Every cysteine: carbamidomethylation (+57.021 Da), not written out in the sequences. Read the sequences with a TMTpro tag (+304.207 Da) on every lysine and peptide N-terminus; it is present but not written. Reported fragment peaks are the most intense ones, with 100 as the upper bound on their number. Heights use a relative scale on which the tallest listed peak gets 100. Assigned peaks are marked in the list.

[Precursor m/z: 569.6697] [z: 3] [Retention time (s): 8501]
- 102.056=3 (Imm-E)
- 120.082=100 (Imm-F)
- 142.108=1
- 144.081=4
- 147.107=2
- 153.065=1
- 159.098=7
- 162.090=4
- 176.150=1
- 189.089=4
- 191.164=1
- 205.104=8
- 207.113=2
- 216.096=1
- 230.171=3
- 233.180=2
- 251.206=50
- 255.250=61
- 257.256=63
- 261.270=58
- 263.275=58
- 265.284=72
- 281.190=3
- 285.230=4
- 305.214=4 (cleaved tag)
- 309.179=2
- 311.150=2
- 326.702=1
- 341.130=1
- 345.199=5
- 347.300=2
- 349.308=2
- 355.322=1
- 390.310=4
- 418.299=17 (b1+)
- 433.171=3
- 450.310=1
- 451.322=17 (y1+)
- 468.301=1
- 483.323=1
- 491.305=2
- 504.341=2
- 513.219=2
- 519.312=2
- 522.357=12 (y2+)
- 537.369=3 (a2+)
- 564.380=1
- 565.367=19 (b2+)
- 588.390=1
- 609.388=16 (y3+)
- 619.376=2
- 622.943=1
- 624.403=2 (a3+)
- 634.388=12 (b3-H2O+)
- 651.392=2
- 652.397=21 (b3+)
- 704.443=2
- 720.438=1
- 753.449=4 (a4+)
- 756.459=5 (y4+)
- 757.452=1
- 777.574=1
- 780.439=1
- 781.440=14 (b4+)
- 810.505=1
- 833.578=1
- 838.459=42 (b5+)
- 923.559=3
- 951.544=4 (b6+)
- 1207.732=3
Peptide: LFSEGLFSAK (prob. 99%)
PTMs: only the fixed ones
Formula: C68[13C]14H129N13[15N]4O21
Calculated mass: 1705.9900 Da
Precursor mass error: -1.6 ppm
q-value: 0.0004
Observed mass: 1705.987 Da

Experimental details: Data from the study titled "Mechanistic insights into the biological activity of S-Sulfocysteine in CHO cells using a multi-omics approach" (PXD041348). This one is from Cricetulus griseus. The sample: run type: fraction series; strain: CHO-K1 GS; material: cells; extract: tryptic peptides, high pH reversed-phase fraction; fraction: fraction 4. Proteins were digested with trypsin. These spectra were measured on timsTOF Pro.